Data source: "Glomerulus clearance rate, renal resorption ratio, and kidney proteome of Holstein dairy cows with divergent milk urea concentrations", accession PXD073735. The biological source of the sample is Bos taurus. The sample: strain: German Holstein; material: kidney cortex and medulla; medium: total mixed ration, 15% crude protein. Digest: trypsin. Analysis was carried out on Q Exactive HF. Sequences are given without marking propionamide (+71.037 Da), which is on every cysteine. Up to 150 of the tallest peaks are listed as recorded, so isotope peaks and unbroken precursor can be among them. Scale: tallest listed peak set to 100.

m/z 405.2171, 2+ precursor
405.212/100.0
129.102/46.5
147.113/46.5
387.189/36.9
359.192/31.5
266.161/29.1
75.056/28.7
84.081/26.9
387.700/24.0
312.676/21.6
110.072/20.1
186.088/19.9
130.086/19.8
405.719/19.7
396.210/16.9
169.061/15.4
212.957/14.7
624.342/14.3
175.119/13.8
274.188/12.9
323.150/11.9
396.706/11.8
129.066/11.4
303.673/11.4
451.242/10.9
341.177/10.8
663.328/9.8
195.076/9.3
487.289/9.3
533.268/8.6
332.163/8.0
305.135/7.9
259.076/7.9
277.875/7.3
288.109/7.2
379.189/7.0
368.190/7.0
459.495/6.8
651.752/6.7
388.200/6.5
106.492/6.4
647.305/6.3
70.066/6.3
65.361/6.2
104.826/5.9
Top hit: GQHKPDK
How sure: strong, 85%
Modified residues: none; Theoretical neutral mass: 808.4192 Da; Error: +0.6 ppm; Backbone bonds with an ion: 4 of 6; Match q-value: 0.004; Protein: Acyl-CoA synthetase short-chain family member 3, mitochondrial (ACSS3, A7MB45); Residues: 244-250; Organism: Bos taurus; Cleavage: one end was not made by the enzyme; Residues the ladder does not order: G1-Q2, P5-D6
Annotation: y1 147.113, y3 359.192, y4 487.289, y5 624.342, y5++ 312.676, b2 186.088, b3 323.150, b4 451.242, b6 663.328, b6++ 332.163, y1-H2O 129.102, y1-NH3 130.086, y3-H2O 341.177, y5-H2O++ 303.673, y6-NH3++ 368.190, b2-NH3 169.061, b3-H2O 305.135, parent-H2O++ 396.210, parent-NH3++ 396.706, internal-HK 266.161, imm. P 70.066, imm. K-NH3 84.081, imm. H 110.072